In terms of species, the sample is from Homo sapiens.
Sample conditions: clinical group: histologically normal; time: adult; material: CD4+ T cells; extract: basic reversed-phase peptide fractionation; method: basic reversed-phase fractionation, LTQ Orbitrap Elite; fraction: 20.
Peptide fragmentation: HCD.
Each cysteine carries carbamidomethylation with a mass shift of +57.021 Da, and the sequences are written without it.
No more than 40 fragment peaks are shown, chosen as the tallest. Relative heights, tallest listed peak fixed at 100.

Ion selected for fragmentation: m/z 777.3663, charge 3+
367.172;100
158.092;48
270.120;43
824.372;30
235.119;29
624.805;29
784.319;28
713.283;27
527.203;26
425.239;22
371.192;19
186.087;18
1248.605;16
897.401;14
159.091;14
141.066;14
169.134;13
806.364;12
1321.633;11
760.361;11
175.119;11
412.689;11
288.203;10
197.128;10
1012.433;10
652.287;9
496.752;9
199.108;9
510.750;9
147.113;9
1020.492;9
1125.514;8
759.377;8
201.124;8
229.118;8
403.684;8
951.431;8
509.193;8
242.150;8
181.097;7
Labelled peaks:
* 270.12 = y2
* 367.17 = y3
* 527.20 = y4
* 713.28 = y5
* 784.32 = y6
* 897.40 = y7
* 1012.43 = y8
* 1125.51 = y9
* 1321.63 = y11
* 186.09 = b2
* 509.19 = y4-H2O
* 158.09 = a2
* 169.13 = int(PV-CO)
* 181.10 = int(PT-H2O)
* 197.13 = int(PV)
* 199.11 = int(PT)
* 201.12 = int(TV)
* 229.12 = int(LD)
* 235.12 = int(PH)
* 425.24 = int(PVLD)
* 652.29 = int(PTVCGH)
* 159.09 = imm(W)
Leading candidate: NAPTVCGHTAPVLDIAWCPHN
Match probability: 99%
PTMs: only the fixed ones | Precursor mass error: +1.7 ppm | Explained intensity: 67% | Backbone bonds with an ion: 10 of 20 | Protein match: Coronin-1A (CORO1A, P31146) | Location: 73-93